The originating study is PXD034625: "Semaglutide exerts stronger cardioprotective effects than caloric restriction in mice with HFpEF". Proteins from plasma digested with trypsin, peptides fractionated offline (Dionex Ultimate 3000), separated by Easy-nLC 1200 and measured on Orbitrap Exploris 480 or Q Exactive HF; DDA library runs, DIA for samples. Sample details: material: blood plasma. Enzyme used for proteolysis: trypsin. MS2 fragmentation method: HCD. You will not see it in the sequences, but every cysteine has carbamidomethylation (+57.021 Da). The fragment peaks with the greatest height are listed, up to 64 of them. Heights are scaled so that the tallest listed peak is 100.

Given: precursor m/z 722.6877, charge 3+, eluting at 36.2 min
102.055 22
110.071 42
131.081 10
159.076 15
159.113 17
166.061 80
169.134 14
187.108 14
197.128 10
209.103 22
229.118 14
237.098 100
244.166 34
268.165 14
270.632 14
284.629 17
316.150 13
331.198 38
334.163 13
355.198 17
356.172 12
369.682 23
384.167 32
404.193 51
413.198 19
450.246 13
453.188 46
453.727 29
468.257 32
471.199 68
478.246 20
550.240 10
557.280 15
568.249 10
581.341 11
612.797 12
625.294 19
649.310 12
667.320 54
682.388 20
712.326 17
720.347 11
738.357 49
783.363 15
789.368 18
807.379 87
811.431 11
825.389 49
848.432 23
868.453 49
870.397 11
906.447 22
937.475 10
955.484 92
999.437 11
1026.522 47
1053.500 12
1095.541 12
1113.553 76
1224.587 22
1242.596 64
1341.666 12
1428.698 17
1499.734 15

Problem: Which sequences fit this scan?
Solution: (fo)-HAFSPVASVESASGETLHSPK
Assignment confidence: 90%
Could also be: none close

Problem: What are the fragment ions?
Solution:
102.06 → E immonium
110.07 → H immonium
131.08 → int(AS-CO)
159.08 → int(AS)
159.11 → int(SV-CO)
166.06 → b1+
169.13 → int(PV-CO)
187.11 → int(SV)
197.13 → int(PV)
209.10 → a2+
229.12 → int(VE)
237.10 → b2+
244.17 → y2+
268.17 → int(PVA)
284.63 → b5++
316.15 → int(SVE)
331.20 → y3+
334.16 → b6++
355.20 → int(SPVA)
356.17 → a3+
369.68 → b7++
384.17 → b3+
404.19 → b8-H2O++
413.20 → b8++
450.25 → y4-H2O+
453.19 → b4-H2O+
453.73 → b9-H2O++
468.26 → y4+
471.20 → b4+
478.25 → y9++
550.24 → b5-H2O+
557.28 → y11++
568.25 → b5+
581.34 → y5+
612.80 → y12-H2O++
649.31 → b6-H2O+
667.32 → b6+
682.39 → y6+
720.35 → b7-H2O+
738.36 → b7+
807.38 → b8-H2O+
811.43 → y7+
825.39 → b8+
848.43 → y17++
868.45 → y8+
906.45 → b9-H2O+
937.48 → y9-H2O+
955.48 → y9+
1026.52 → y10+
1053.50 → b10+
1095.54 → y11-H2O+
1113.55 → y11+
1224.59 → y12-H2O+
1242.60 → y12+
1341.67 → y13+
1428.70 → y14+
1499.73 → y15+

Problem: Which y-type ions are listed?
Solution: y2, y3, y4, y5, y6, y7, y8, y9, y10, y11, y12, y13, y14, y15 and y17.